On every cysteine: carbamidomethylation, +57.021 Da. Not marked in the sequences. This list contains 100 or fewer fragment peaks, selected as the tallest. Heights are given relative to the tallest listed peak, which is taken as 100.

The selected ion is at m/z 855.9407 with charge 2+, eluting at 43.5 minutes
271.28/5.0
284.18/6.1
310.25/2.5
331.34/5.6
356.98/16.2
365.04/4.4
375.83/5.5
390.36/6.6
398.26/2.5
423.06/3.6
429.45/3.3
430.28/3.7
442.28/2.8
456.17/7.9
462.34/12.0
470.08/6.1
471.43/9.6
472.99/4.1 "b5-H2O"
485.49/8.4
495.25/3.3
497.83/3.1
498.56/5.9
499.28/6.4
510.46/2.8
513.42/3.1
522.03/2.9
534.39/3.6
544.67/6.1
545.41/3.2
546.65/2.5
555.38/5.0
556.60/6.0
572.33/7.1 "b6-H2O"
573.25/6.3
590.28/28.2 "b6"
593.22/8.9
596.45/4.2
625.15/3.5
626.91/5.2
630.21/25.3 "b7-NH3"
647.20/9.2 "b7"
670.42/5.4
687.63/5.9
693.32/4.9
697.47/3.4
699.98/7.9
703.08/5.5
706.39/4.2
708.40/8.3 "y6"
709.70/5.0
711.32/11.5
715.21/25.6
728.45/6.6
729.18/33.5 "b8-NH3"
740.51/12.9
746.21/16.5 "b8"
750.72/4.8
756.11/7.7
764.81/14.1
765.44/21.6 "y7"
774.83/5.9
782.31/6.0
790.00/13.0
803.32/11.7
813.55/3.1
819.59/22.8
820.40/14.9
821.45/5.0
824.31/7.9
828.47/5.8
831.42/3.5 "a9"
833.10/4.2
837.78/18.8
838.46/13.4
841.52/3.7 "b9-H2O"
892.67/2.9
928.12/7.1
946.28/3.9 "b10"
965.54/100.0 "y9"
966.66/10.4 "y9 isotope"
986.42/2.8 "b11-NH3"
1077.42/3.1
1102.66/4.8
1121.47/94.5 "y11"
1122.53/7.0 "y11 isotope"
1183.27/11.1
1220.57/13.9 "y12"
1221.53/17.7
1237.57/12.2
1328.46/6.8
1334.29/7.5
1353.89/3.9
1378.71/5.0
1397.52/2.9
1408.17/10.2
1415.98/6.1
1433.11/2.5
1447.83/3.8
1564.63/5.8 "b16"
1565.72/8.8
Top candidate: GDGFNVGVISGIYEGVK
Probability correct: 99%
Modified residues: none
Elemental formula: C77H119N19O25
Precursor mass error: +2.6 ppm
Explained intensity: 41%
Backbone bonds with an ion: 7 of 16
From protein: Pirin family protein (yhhW, A0A1F2PIJ7)
Residues: 146-162
Organism: Acetobacterium wieringae
Observed mass: 1709.867 Da

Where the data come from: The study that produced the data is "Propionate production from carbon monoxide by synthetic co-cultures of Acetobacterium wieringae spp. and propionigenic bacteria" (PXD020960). Species in the dataset: Acetobacterium wieringae and Anaerotignum neopropionicum DSM 3847. Experimental condition: strain: Acetobacterium wieringae strain JM + Anaerotignum neopropionicum DSM 3847; material: cell pellet; treatment: carbon monoxide with 20 mM acetate; medium: basal medium with 1 mM formate, 0.1 g/L yeast extract, 20 mM acetate, CO/N2/CO2 (50:30:20) headspace; time: day 15; extract: SDS lysate, in-gel trypsin digest; fraction: gel slice 3. Digested with trypsin. Instrument used: LTQ Orbitrap. Fragmentation used: CID. Low-resolution MS/MS; allow 0.5 m/z on fragment masses.